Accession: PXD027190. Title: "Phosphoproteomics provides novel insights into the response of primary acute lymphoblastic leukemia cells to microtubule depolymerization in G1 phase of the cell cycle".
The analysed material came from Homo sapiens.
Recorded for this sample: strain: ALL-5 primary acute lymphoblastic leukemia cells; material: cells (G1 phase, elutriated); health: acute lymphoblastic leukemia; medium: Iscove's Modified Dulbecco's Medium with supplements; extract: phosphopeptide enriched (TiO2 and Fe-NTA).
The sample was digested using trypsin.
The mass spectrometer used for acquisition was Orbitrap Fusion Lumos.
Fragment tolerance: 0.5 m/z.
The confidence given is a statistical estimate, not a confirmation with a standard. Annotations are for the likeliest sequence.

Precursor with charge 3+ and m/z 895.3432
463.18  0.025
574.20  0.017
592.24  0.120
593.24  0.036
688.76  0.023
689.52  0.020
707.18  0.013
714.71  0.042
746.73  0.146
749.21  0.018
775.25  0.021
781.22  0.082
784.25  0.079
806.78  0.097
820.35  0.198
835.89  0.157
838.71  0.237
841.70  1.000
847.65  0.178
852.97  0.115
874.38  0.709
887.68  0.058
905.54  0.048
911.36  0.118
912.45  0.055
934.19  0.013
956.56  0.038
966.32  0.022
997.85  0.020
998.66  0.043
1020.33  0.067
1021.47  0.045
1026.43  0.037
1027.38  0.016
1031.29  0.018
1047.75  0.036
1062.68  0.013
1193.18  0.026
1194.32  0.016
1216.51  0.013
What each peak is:
  463.18 y3
  592.24 y4
  911.36 y7
  1026.43 y8
  1193.18 y9
  905.54 b5
  1020.33 b6
  688.76 b9++
  746.73 b10++
  841.70 y14-H3PO4++
  781.22 b11-H3PO4++
  838.71 b12-H3PO4++
  593.24 y4 13C
  912.45 y7 13C
  1021.47 b6 13C
  1027.38 y8 13C
  1194.32 y9 13C
Peptide: [+229.1629]-YYM[+15.9949]SDDISRDS[+79.9663]DGM[+15.9949]DEQC[+57.0215]R
How sure: 95%
Close rivals: [+229.1629]-YYM[+15.9949]SDDIS[+79.9663]RDSDGM[+15.9949]DEQC[+57.0215]R, probability 5%
Mods: a TMT 6/10/11-plex tag on the N-terminus, oxidation on M3, phosphorylation on S11, oxidation on M14 and carbamidomethylation on C18 | Molecular formula: C100[13C]4H160N28[15N]O46PS3 | Precursor error: +0.0 ppm | Intensity explained: 52% | Protein match: Transcriptional regulator ATRX (ATRX, P46100) | Protein positions: 203-221 | Protein's organism: Homo sapiens | Order not fixed by the main ion series: Y1-D5, I7-R9, G13-D15, Q17-R19